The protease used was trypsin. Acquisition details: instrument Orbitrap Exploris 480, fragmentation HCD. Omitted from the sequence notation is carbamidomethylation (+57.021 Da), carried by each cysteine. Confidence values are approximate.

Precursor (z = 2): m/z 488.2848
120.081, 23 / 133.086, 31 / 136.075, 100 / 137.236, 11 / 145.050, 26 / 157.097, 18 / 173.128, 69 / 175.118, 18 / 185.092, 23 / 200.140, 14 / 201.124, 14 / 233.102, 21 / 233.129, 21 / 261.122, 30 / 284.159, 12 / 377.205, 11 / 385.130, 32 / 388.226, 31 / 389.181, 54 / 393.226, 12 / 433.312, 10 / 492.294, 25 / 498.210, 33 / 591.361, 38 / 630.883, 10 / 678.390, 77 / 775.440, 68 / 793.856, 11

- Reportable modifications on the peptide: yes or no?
  Negative.

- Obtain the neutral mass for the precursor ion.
  M = (m/z − 1.00728) × 2 = 974.555 Da.

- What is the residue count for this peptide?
  9 residues long.

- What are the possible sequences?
  #1 SLPSVVFAR	99%

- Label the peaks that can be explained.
  120.081	Imm-F
157.097	int PS-CO
173.128	a2
175.118	y1
185.092	int PS
201.124	b2
284.159	int PSV
388.226	y7^2+
393.226	y3
492.294	y4
591.361	y5
678.390	y6
775.440	y7

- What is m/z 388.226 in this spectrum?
  m/z 388.226, ion y7^2+, the last 7 residues (PSVVFAR), charge 2+.

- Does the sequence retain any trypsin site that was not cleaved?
  It has none.

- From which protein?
  UDP-glucuronosyltransferase 1A7 (UGT1A7, Q9HAW7), residues 162 to 170; it is shared, with other genes numbering 2.